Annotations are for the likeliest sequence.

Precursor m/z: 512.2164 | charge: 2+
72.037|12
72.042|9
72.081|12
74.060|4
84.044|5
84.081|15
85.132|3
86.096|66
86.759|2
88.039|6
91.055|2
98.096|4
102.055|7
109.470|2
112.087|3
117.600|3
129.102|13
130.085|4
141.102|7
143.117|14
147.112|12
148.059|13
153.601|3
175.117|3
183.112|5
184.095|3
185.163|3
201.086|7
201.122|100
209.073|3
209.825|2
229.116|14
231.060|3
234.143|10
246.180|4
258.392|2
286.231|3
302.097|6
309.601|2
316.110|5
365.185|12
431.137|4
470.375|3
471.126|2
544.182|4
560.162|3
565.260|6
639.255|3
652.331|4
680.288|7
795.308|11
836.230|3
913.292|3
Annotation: E-H2O immonium at 84.04; K-NH3 immonium at 84.08; L/I immonium at 86.10; a1 at 88.04; E immonium at 102.06; y1-H2O at 129.10; y1-NH3 at 130.09; y1 at 147.11; AE internal at 201.09; a2 at 201.12; b2 at 229.12; DD internal at 231.06; y2 at 234.14; DDA internal at 302.10; DAE internal at 316.11; y3 at 365.19; DDAE internal at 431.14; y5 at 565.26; y6 at 680.29; y7 at 795.31
Candidate: DLDDAEMSK
Conf.: firm, 99%
Alternative assignments: none in contention
Mods: none | Theoretical neutral mass: 1022.4226 Da | Precursor error: -4.3 ppm | Matched intensity: 68% | Bond coverage: 6 of 8 | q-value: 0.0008 | Protein: GatB/YqeY domain-containing protein (NITMOv2_1125, A0A0K2G9A9) | Protein positions: 43-51 | Taxon: Nitrospira moscoviensis

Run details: The sample was obtained from Nitrospira moscoviensis. Conditions of this sample: run type: fraction series; strain: M-1; genome: NZ_CP011801.1; material: cells; medium: NOB mineral salts medium with nitrite; setting: membrane bioreactor, steady state; extract: soluble protein fraction, high pH reversed-phase fractionated; fraction: high pH fraction 1. The proteins were cleaved with trypsin. Instrument for these spectra: Q Exactive.